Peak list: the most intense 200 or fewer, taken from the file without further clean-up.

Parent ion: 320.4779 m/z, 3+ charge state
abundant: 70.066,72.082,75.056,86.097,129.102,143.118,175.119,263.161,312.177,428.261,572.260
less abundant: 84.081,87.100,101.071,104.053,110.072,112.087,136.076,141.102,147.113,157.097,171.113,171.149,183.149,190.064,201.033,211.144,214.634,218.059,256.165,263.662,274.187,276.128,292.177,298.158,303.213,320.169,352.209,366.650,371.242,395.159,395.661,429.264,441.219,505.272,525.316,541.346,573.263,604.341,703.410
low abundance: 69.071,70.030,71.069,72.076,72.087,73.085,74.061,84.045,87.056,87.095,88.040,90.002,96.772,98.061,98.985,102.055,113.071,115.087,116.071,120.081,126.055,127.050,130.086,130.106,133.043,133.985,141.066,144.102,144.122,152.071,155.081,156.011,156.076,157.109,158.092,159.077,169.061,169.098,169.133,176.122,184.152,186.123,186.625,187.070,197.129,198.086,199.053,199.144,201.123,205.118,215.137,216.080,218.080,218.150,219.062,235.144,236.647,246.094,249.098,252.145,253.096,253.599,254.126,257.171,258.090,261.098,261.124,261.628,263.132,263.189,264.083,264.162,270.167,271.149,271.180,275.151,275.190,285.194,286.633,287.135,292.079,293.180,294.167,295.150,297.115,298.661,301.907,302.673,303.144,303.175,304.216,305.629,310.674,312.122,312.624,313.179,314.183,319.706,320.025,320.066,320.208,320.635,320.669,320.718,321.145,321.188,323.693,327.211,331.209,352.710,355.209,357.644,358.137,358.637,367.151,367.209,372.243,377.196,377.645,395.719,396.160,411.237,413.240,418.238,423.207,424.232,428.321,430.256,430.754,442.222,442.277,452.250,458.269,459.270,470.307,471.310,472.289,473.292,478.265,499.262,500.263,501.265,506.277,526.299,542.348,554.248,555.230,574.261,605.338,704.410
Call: GLGC(cam)MEHR [almost certain]
Mods: carbamidomethylation on C4
Molecular formula: C37H62N14O12S2
Calculated monoisotopic mass: 958.4113 Da
Mass error: +0.6 ppm
Bonds covered: 6 of 7
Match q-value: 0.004
Neutral mass: 958.412 Da
Order not shown by the fragments: G1-L2
Assignments: 84.05 = E-H2O immonium, 86.10 = L/I immonium, 87.10 = L/I immonium iso1, 102.06 = E immonium, 104.05 = M immonium, 110.07 = H immonium, 112.09 = R-NH3 immonium, 133.04 = C(cam) immonium, 143.12 = a2, 144.12 = a2 iso1, 157.11 = y1-H2O, 158.09 = y1-NH3, 171.11 = b2, 175.12 = y1, 176.12 = y1 iso1, 286.63 = y4^2+, 287.14 = y4^2+ iso1, 294.17 = y2-H2O, 295.15 = y2-NH3, 312.18 = y2, 313.18 = y2 iso1, 314.18 = y2 iso2, 357.64 = y5-H2O^2+, 358.14 = y5-NH3^2+, 358.64 = y5-NH3^2+ iso1, 366.65 = y5^2+, 367.15 = y5^2+ iso1, 395.16 = y6^2+, 395.66 = y6^2+ iso1, 396.16 = y6^2+ iso2, 423.21 = y3-H2O, 441.22 = y3, 442.22 = y3 iso1, 554.25 = y4-H2O, 555.23 = y4-NH3, 572.26 = y4, 573.26 = y4 iso1

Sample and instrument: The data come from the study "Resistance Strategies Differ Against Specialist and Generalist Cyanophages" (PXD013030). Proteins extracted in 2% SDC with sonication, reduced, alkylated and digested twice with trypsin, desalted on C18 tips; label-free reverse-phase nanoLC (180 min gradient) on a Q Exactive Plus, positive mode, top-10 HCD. Recorded for this sample: organism: Synechococcus; treatment: cyanophage infection. Proteins were subjected to digestion with trypsin. Fragmentation used: HCD.